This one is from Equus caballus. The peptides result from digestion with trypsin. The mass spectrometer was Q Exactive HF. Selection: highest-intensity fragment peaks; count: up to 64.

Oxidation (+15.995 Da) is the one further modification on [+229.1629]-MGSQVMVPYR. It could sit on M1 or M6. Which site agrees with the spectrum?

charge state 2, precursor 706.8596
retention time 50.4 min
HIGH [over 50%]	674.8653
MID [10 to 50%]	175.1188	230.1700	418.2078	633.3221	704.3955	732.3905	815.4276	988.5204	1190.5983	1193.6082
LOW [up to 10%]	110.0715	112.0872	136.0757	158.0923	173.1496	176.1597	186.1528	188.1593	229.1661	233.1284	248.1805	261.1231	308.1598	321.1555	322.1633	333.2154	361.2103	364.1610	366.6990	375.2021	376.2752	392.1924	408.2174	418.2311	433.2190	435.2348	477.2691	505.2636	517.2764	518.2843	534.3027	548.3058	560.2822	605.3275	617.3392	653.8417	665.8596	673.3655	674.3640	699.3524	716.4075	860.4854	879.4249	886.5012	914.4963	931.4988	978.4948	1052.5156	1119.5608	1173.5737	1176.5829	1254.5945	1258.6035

The site of modification is M6; the peptide is [+229.1629]-MGSQVM[+15.9949]VPYR. Take b1 at 361.2103, b4 at 633.3221 and b5 at 732.3905: this evidence fits M6 and not M1.

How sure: 99%
Matched peaks:
mz,ion
175.1188,y1
435.2348,y3
534.3027,y4
1052.5156,y9
361.2103,b1
418.2311,b2
505.2636,b3
633.3221,b4
732.3905,b5
879.4249,b6
978.4948,b7
158.0923,y1-NH3
321.1555,y2-NH3
418.2078,y3-NH3
517.2764,y4-NH3
617.3392,y5-CH4SO
716.4075,y6-CH4SO
931.4988,y8-CH4SO
988.5204,y9-CH4SO
815.4276,b6-CH4SO
914.4963,b7-CH4SO
333.2154,a1
477.2691,a3
605.3275,a4
704.3955,a5
674.8653,precursor-CH4SO^2+
112.0872,imm. R-NH3
136.0757,imm. Y
230.1700,intact tag